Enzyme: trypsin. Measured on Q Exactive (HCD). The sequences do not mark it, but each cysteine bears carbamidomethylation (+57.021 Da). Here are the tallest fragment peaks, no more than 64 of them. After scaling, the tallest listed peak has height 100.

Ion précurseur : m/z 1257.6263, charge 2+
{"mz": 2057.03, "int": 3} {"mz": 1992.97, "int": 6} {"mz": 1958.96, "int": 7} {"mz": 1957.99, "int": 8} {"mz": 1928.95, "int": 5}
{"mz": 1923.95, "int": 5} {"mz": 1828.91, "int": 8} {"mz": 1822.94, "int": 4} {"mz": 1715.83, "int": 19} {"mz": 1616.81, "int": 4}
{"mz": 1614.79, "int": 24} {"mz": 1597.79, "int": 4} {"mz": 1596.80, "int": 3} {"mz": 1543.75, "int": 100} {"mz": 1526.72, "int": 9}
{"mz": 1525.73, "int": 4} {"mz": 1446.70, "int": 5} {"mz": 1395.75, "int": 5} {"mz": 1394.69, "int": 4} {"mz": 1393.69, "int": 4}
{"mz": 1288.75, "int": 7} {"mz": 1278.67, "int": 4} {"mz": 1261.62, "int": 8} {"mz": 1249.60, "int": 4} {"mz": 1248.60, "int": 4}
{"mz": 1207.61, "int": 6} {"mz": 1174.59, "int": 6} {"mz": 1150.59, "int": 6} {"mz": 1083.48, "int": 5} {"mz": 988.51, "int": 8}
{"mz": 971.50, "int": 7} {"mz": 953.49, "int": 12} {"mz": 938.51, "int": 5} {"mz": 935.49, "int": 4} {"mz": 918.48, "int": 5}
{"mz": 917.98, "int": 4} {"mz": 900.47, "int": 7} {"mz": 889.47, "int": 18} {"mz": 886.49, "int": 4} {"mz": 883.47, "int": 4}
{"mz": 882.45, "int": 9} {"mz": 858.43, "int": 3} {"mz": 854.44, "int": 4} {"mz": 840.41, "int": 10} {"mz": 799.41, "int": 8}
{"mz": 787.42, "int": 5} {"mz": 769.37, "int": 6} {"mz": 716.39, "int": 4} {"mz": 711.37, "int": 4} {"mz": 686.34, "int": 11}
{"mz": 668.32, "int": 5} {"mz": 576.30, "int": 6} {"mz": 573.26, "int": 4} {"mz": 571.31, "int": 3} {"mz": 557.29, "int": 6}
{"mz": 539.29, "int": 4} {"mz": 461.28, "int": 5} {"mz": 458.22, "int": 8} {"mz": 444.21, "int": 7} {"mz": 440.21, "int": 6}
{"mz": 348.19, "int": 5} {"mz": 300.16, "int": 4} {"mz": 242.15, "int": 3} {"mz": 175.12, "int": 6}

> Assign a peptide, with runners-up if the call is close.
{"LDASAVELTAPGQSWGNQLDLNSK": 0.99}

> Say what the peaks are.
y14 (1543.75) | y15 (1614.79) | y16 (1715.83) | b10-H2O (953.49) | b7 (686.34) | b9-H2O (882.45) | b15 (1526.72) | b5 (458.22) | y11 (1261.62) | y18 (1957.99) | y9 (988.51) | b8 (799.41) | y17 (1828.91) | b10 (971.50) | b9 (900.47) | y5 (576.30) | y10 (1174.59) | b6 (557.29) | b5-H2O (440.21) | y4 (461.28) | b7-H2O (668.32) | y3 (348.19) | y13 (1446.70) | y14-H2O (1525.73) | y15-NH3 (1597.79) | b6-H2O (539.29) | b3 (300.16) | precursor-H2O++ (1248.60) | y19 (2057.03) | internal QL (242.15) | y15-H2O (1596.80) | y16++ (858.43)

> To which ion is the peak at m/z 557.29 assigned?
m/z 557.29 is due to b6, that is, the first 6 residues (LDASAV), charge 1+.

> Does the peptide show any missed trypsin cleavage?
Missed sites: 0.

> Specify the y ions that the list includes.
y3, y4, y5, y9, y10, y11, y13, y14, y15, y16, y17, y18 and y19.

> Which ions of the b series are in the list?
b3, b5, b6, b7, b8, b9, b10 and b15.